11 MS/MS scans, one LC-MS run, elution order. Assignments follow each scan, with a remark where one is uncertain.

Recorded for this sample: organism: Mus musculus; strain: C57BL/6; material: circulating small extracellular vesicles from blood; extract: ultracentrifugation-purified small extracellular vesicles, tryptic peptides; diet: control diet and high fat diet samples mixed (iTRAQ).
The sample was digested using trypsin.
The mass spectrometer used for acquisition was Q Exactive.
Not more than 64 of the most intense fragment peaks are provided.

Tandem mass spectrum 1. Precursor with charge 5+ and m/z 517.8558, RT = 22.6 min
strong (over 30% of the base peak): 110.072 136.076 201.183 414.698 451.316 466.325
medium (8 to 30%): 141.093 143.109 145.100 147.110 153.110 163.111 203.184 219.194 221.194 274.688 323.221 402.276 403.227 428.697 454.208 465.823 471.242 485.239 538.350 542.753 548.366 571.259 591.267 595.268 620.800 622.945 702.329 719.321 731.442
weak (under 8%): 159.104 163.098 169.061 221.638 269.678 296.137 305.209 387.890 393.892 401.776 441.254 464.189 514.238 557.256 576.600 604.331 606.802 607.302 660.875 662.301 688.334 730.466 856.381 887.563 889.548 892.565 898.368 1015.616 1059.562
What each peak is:
y1 +K[+304.2054]	451.316
y2 +S	538.350
y2^2+	269.678
b1 +[+304.2054]-C[+45.9877]	454.208
b2 +H	591.267
b2^2+	296.137
b3 +A	662.301
b4 +G	719.321
b5 +H	856.381
b5^2+	428.697
b6^2+ +L	485.239
b7^2+ +N[+0.9840]	542.753
b8^2+ +G	571.259
b9^2+ +V	620.800
b10^2+ +Y	702.329
b11^3+ +H	514.238
immonium H	110.072
immonium Y	136.076
whole tag	305.209
Peptide: [+304.2054]-C[+45.9877]HAGHLN[+0.9840]GVYHQGGTYSK[+304.2054] via the M+1 peak - uncertain, 60%; [+304.2054]-C[+45.9877]HAGHLN[+0.9840]GVYHQ[+0.9840]GGTYSK[+304.2054] - outside chance, 25%

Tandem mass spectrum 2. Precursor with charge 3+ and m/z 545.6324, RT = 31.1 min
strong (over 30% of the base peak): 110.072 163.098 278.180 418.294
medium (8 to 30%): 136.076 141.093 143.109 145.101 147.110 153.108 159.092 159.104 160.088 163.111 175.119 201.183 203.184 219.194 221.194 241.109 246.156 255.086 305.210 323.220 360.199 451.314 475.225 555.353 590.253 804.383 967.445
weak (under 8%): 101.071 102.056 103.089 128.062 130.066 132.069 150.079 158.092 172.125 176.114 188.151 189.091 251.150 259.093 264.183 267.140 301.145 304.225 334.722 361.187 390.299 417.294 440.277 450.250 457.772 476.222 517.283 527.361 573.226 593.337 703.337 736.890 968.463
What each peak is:
y1 +R	175.119
y2 +A	246.156
y3 +N	360.199
y4 +D	475.225
y5 +N[+0.9840]	590.253
y6 +L	703.337
y7 +T	804.383
y8 +Y	967.445
b1 +[+304.2054]-I	418.294
b2 +H	555.353
b2^2+	278.180
b3^2+ +L	334.722
y1-17	158.092
y5-17	573.226
b5-18^2+	457.772
a1	390.299
a2	527.361
HL internal	251.150
immonium H	110.072
immonium Y	136.076
whole tag	305.210
Peptide: [+304.2054]-IHLYTLN[+0.9840]DNAR - secure, 98%
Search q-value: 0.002

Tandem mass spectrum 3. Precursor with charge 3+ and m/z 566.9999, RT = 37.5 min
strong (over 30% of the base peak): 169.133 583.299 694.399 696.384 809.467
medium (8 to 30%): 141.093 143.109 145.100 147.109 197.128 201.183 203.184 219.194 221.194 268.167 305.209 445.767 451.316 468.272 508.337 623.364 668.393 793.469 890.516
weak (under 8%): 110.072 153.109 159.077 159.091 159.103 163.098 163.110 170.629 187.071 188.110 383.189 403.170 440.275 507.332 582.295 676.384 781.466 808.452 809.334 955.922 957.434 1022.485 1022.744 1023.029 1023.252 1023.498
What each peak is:
y1 +K[+304.2054]	451.316
y2 +G	508.337
y3 +D	623.364
y4 +A	694.399
y5 +V	793.469
y6 +P	890.516
y6^2+	445.767
b1 +[+304.2054]-Y	468.272
b2 +N[+0.9840]	583.299
b3 +I	696.384
b4 +L	809.467
y4-18	676.384
a1	440.275
a3	668.393
AD-28 internal	159.077
PV-28 internal	169.133
AD internal	187.071
PV internal	197.128
PVAD internal	383.189
whole tag	305.209
Peptide: [+304.2054]-YN[+0.9840]ILPVADGK[+304.2054] - secure, 99%
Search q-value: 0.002

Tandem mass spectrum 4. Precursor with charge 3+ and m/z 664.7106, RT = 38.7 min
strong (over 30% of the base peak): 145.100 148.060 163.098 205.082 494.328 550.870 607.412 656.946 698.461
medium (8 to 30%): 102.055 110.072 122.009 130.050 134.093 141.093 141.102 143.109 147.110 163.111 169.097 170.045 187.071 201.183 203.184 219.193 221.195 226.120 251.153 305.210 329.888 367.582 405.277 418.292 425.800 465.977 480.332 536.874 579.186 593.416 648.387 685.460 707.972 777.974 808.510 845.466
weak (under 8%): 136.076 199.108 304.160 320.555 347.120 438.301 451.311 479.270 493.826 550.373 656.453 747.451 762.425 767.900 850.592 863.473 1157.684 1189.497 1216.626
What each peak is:
y1 +E	148.060
y2 +G	205.082
y6	579.186
b1 +[+304.2054]-L	418.292
b2 +K[+304.2054]	850.592
b2^2+	425.800
b3^2+ +H	494.328
b4^2+ +L	550.870
b5^2+ +I	607.412
b6^2+ +V	656.946
y1-18	130.050
y2-18	187.071
b7-18^2+	698.461
PA-28 internal	141.102
PA internal	169.097
TP internal	199.108
immonium E	102.055
immonium H	110.072
whole tag	305.210
Peptide: [+304.2054]-LK[+304.2054]HLIVTPAGC[+45.9877]GE - probable, 90%

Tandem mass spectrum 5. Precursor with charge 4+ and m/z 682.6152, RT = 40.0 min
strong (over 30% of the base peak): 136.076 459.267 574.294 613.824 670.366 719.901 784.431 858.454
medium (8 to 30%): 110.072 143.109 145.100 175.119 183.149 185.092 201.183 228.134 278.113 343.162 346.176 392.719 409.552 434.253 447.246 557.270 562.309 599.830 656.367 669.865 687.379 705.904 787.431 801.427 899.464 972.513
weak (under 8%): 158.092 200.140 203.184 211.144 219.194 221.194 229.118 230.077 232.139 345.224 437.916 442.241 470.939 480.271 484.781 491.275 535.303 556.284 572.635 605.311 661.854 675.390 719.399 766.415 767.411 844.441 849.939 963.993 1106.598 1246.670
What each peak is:
y1 +R	175.119
y2 +G	232.139
y3 +L	345.224
y4 +N	459.267
y5 +N[+0.9840]	574.294
y6 +L	687.379
y7 +P	784.431
y7^2+	392.719
y8 +D	899.464
b1 +[+304.2054]-E	434.253
b2 +G	491.275
b3 +A	562.309
b4 +I	675.390
b6^2+ +HR	484.781
b8^2+ +EE	613.824
b8^3+	409.552
b9^2+ +L	670.366
b9^3+	447.246
b10^2+ +V	719.901
b10^3+	480.271
b11^2+ +Y	801.427
b12^2+ +N	858.454
b12^3+	572.635
b14^2+ +LD	972.513
y1-17	158.092
y4-17	442.241
y5-17	557.270
y7-17	767.411
b8-17^2+	605.311
b9-17^2+	661.854
b12-17^2+	849.939
b14-17^2+	963.993
PL-28 internal	183.149
NL-28 internal	200.140
PL internal	211.144
NL internal	228.134
LD internal	229.118
N[+0.9840]N internal	230.077
YN internal	278.113
NLD internal	343.162
immonium H	110.072
immonium Y	136.076
Peptide: [+304.2054]-EGAIHREELVYNLDPLN[+0.9840]NLGR - secure, 99%
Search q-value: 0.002

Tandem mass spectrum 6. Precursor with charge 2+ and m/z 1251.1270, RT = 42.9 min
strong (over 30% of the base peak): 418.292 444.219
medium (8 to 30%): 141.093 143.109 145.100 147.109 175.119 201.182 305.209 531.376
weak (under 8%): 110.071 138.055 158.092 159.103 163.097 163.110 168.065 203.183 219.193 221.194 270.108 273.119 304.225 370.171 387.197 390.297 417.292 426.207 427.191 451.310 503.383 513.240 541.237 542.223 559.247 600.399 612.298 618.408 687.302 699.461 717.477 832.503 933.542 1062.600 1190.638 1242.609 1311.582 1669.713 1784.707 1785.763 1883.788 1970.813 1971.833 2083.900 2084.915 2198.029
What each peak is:
y1 +R	175.119
y3 +PD	387.197
y4 +G	444.219
y5 +N[+0.9840]	559.247
y6 +Q	687.302
y11	1311.582
y14 +TEQ	1669.713
b1 +[+304.2054]-L	418.292
b2 +I	531.376
b3 +S	618.408
b4 +V	717.477
b5 +D	832.503
b6 +T	933.542
b7 +E	1062.600
b8 +Q	1190.638
y1-17	158.092
y2-17	273.119
y3-17	370.171
y4-18	426.207
y4-17	427.191
y5-18	541.237
y5-17	542.223
b3-18	600.399
b4-18	699.461
a1	390.297
a2	503.383
parent-17^2+	1242.609
N[+0.9840]GP internal	270.108
whole tag	305.209
Peptide: [+304.2054]-LISVDTEQSNFYLQN[+0.9840]GPDR - secure, 99%
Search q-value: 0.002

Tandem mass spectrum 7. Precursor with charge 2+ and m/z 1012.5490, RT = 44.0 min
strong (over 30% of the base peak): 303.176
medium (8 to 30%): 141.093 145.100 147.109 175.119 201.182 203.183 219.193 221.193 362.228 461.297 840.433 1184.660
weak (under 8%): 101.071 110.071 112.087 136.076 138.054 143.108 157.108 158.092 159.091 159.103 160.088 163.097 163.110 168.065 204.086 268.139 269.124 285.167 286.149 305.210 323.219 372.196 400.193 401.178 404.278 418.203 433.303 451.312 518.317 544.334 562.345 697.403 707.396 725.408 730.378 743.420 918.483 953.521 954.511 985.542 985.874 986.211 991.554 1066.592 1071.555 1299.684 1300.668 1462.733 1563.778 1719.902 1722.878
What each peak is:
y1 +R	175.119
y2 +Q	303.176
y3 +N[+0.9840]	418.203
y6 +ALQ	730.378
y9 +IVE	1071.555
y10 +I	1184.660
y11 +N[+0.9840]	1299.684
y12 +Y	1462.733
y13 +T	1563.778
b1 +[+304.2054]-G	362.228
b2 +V	461.297
b3 +T	562.345
b4 +Y	725.408
b5 +N[+0.9840]	840.433
b6 +I	953.521
b7 +I	1066.592
y1-18	157.108
y1-17	158.092
y2-18	285.167
y2-17	286.149
y3-18	400.193
y3-17	401.178
b3-18	544.334
b4-18	707.396
a2	433.303
immonium Q	101.071
immonium R-17	112.087
immonium Y	136.076
whole tag	305.210
Peptide: [+304.2054]-GVTYN[+0.9840]IIVEALQN[+0.9840]QR - secure, 99%

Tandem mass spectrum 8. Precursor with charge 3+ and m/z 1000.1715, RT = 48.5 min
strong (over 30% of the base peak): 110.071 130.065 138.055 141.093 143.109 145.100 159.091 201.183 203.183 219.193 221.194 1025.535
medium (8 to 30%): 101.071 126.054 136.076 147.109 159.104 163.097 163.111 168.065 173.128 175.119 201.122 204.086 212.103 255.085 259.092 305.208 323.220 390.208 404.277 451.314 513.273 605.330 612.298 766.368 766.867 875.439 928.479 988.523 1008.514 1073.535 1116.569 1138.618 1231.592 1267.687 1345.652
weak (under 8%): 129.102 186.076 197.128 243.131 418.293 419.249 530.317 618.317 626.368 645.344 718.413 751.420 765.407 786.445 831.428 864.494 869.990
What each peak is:
y1 +R	175.119
y4 +GSA	390.208
y6 +VE	618.317
y8 +NV	831.428
y9 +P	928.479
y10 +P	1025.535
y10^2+	513.273
y11 +L	1138.618
b2 +[+304.2054]-PQ	530.317
b3 +D	645.344
b5 +TE	875.439
b6 +L	988.523
b7 +Q	1116.569
b8 +D	1231.592
b9 +N	1345.652
y10-17	1008.514
immonium Q	101.071
immonium W	159.091
Peptide: [+304.2054]-PQDTELQDNWSLELPPNVVEGSAR - secure, 99%
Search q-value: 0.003
Termini: one end was not made by the enzyme

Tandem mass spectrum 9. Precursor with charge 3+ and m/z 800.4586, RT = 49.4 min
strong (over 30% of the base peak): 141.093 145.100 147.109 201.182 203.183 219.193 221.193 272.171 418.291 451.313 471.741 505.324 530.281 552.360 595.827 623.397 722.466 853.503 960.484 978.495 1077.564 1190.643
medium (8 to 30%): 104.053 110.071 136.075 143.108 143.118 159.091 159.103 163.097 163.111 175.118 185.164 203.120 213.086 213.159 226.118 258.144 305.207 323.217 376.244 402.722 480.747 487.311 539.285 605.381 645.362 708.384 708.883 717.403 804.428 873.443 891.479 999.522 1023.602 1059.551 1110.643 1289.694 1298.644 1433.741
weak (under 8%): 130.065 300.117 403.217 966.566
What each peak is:
y1 +K[+304.2054]	451.313
y2 +T	552.360
y3 +A	623.397
y4 +V	722.466
y5 +M	853.503
y7 +GL	1023.602
y8 +S	1110.643
b1 +[+304.2054]-L	418.291
b2 +S	505.324
b4 +PD	717.403
b5 +S	804.428
b7 +SS	978.495
b8 +V	1077.564
b9 +I	1190.643
y3-18	605.381
b2-18	487.311
b6-18	873.443
b7-18	960.484
b8-18	1059.551
VI-28 internal	185.164
PD internal	213.086
VI internal	213.159
SGL internal	258.144
SPD internal	300.117
immonium M	104.053
whole tag	305.207
Peptide: [+304.2054]-LSPDSSSVIVSGLMVATK[+304.2054] - secure, 99%
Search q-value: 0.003
Termini: one end was not made by the enzyme

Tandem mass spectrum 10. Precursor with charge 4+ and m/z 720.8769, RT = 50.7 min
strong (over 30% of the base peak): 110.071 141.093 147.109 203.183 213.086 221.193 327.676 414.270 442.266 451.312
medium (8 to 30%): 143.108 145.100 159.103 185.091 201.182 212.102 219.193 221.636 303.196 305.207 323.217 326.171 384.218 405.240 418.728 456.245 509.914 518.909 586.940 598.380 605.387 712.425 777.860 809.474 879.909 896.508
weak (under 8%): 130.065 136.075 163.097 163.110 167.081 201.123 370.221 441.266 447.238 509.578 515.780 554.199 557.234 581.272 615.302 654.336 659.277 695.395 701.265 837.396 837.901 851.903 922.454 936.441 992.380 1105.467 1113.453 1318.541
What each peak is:
y1 +K[+304.2054]	451.312
y2 +F	598.380
y3 +N	712.425
y4 +P	809.474
y4^2+	405.240
y5 +S	896.508
b1 +[+304.2054]-H	442.266
b1^2+	221.636
b3 +PD	654.336
b3^2+	327.676
b4^2+ +L	384.218
b6^2+ +SG	456.245
b11^2+	777.860
b11^3+	518.909
b13^2+ +FG	879.909
b13^3+	586.940
b14^2+ +L	936.441
y3-17	695.395
b5-18^2+	418.728
b6-18^2+	447.238
a1	414.270
SP-18 internal	167.081
SP internal	185.091
LS internal	201.123
PN internal	212.102
PD internal	213.086
immonium H	110.071
whole tag	305.207
Peptide: [+304.2054]-HPDLSGFFDN[-17.0265]HFGLISPNFK[+304.2054] - favoured, 70%

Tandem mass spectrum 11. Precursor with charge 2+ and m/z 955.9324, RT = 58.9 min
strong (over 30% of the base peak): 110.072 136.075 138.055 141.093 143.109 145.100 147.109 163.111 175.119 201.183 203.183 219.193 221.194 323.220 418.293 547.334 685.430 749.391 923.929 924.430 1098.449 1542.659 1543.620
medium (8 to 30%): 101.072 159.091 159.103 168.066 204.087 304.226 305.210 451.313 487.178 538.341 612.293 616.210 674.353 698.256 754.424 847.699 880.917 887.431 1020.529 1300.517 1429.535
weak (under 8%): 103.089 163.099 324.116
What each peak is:
y1 +R	175.119
y2 +C[+45.9877]	324.116
y3 +Y	487.178
y4 +E	616.210
b1 +[+304.2054]-L	418.293
b2 +E	547.334
b4 +SD	749.391
b7 +ISA	1020.529
y11-64	1300.517
parent-64^2+	923.929
immonium Q	101.072
immonium Y	136.075
whole tag	305.210
parent-64^2+ isotope	924.430
Peptide: [+304.2054]-LESDISAQM[+15.9949]EYC[+45.9877]R - probable, 85%